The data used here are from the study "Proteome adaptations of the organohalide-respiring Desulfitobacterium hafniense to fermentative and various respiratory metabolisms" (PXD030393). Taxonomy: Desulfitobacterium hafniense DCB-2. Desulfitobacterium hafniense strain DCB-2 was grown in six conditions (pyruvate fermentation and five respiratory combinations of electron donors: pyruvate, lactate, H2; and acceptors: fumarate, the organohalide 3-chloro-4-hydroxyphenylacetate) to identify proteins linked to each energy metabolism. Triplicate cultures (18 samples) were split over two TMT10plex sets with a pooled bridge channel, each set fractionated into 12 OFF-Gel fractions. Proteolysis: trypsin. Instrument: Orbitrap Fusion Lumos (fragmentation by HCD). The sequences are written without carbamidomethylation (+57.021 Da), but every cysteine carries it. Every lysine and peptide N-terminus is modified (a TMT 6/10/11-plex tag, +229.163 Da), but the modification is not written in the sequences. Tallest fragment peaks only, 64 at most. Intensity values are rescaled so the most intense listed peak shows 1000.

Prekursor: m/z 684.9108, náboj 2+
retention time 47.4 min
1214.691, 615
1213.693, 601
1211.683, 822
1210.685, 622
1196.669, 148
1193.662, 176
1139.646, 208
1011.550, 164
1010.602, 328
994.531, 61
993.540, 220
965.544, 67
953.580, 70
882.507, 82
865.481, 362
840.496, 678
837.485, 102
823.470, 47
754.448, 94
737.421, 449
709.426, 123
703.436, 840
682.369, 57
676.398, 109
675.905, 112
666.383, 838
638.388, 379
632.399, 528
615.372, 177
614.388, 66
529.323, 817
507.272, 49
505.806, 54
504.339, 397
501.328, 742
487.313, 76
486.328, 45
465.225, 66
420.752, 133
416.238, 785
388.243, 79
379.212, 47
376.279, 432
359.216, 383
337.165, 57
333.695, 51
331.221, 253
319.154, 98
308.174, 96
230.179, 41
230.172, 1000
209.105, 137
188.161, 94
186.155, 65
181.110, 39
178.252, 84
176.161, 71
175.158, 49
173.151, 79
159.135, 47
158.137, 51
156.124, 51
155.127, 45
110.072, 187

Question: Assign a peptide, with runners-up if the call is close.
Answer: EGIHAQQK (prob. 99%)

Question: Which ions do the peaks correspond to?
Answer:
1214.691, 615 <?>
1213.693, 601 <?>
1211.683, 822 <?>
1210.685, 622 <?>
1196.669, 148 <?>
1193.662, 176 <?>
1139.646, 208 <?>
1011.550, 164 <?>
1010.602, 328 <y7>
994.531, 61 <?>
993.540, 220 <b7>
965.544, 67 <a7>
953.580, 70 <y6>
882.507, 82 <?>
865.481, 362 <b6>
840.496, 678 <y5>
837.485, 102 <a6>
823.470, 47 <y5-NH3>
754.448, 94 <?>
737.421, 449 <b5>
709.426, 123 <a5>
703.436, 840 <y4>
682.369, 57 <?>
676.398, 109 <p-NH3^2>
675.905, 112 <p-H2O^2>
666.383, 838 <b4>
638.388, 379 <a4>
632.399, 528 <y3>
615.372, 177 <y3-NH3>
614.388, 66 <y3-H2O>
529.323, 817 <b3>
507.272, 49 <?>
505.806, 54 <y7^2>
504.339, 397 <y2>
501.328, 742 <a3>
487.313, 76 <y2-NH3>
486.328, 45 <y2-H2O>
465.225, 66 <int(HAQQ)>
420.752, 133 <y5^2>
416.238, 785 <b2>
388.243, 79 <a2>
379.212, 47 <int(GIHA)>
376.279, 432 <y1>
359.216, 383 <b1>
337.165, 57 <int(HAQ)>
333.695, 51 <b4^2>
331.221, 253 <a1>
319.154, 98 <?>
308.174, 96 <int(GIH)>
230.179, 41 <?>
230.172, 1000 <intact tag>
209.105, 137 <int(HA)>
188.161, 94 <?>
186.155, 65 <?>
181.110, 39 <int(HA-CO)>
178.252, 84 <?>
176.161, 71 <?>
175.158, 49 <?>
173.151, 79 <?>
159.135, 47 <?>
158.137, 51 <?>
156.124, 51 <?>
155.127, 45 <?>
110.072, 187 <imm. H>